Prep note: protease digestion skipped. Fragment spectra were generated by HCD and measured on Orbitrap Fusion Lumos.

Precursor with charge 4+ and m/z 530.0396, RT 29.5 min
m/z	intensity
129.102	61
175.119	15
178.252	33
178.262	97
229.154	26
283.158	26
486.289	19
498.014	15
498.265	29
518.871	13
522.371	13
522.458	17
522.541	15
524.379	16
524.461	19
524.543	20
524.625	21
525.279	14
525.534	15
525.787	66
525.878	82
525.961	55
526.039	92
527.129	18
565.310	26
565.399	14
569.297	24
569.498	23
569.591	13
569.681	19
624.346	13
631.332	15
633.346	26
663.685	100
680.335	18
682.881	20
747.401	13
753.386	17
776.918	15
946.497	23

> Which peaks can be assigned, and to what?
{"y1 +R": 175.12, "y4 +FKD": 565.31, "y4^2": 283.16, "y5 +D": 680.34, "y8^2 +EKL": 525.79, "y9^2 +S": 569.30, "y10^2 +K": 633.35, "y11^2 +V": 682.88, "y12^2 +E": 747.40, "y17^2": 946.50, "y17^3": 631.33, "y18^3 +P": 663.69, "y18^4": 498.01, "b6": 525.28, "b7 +V": 624.35, "b8 +E": 753.39, "b15^2": 776.92, "p-18^4": 525.53, "y18^4 isotope": 498.27}

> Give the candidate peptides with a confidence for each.
KPGGGQVEVKSEKLDFKDR
Confidence: high